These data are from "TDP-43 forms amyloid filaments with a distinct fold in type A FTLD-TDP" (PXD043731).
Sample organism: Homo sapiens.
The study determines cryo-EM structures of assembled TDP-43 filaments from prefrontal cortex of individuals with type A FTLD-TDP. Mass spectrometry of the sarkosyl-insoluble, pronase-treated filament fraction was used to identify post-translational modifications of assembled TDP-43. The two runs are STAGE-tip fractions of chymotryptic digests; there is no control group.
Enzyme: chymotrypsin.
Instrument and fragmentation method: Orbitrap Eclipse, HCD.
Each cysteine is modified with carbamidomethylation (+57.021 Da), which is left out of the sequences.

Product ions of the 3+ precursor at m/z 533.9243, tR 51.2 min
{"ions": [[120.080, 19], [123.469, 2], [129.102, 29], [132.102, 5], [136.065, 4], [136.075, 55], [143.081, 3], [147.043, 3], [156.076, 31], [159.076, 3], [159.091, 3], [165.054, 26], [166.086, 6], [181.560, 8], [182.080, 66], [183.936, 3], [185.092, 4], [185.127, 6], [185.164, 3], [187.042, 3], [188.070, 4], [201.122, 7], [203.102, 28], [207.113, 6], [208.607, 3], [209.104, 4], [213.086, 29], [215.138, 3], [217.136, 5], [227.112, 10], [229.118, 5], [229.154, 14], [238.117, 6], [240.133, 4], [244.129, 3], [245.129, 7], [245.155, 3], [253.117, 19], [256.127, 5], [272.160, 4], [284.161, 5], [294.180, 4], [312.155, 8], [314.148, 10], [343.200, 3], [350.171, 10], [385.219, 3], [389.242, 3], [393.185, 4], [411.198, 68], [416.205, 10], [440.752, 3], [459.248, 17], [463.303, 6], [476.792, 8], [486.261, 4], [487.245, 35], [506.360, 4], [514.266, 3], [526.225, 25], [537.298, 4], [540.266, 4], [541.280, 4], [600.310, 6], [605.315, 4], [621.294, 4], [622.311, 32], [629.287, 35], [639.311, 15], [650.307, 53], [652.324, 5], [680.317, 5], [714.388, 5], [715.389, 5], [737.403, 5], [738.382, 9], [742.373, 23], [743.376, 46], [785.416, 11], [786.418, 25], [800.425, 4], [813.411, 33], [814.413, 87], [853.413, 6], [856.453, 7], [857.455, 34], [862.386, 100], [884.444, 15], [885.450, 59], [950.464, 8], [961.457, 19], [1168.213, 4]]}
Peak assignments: {"y1 +H": 156.076, "y2 +A": 227.112, "y3 +S": 314.148, "y4 +P": 411.198, "y5 +D": 526.225, "y6 +I": 639.311, "y7 +V": 738.382, "y8 +D": 853.413, "y9 +P": 950.464, "b3 +RVC": 416.205, "b3^2": 208.607, "b4 +A": 487.245, "b4^2": 244.129, "b5 +Y": 650.307, "b7 +PD": 862.386, "b8 +V": 961.457, "y2-H2O": 209.104, "y4-H2O": 393.185, "y6-H2O": 621.294, "b2-NH3^2": 120.080, "a4": 459.248, "a5": 622.311, "PSA-H2O internal": 238.117, "PSA internal": 256.127, "PDV internal": 312.155, "PDVID internal": 540.266, "imm. Y": 136.075}
Best hit: RVCAYPDVIDPSAH
Estimated probability: 99%
Mods: only the fixed ones
Formula: C69H106N20O22S
Calculated monoisotopic mass: 1598.7511 Da
Precursor mass error: -0.0 ppm
Explained intensity: 41%
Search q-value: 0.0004
Source protein: WD repeat-containing protein 47 (WDR47, O94967)
Protein positions: 631-644
Observed mass: 1598.751 Da
Specificity: one end was not made by the enzyme
Order not shown by the fragments: R1-C3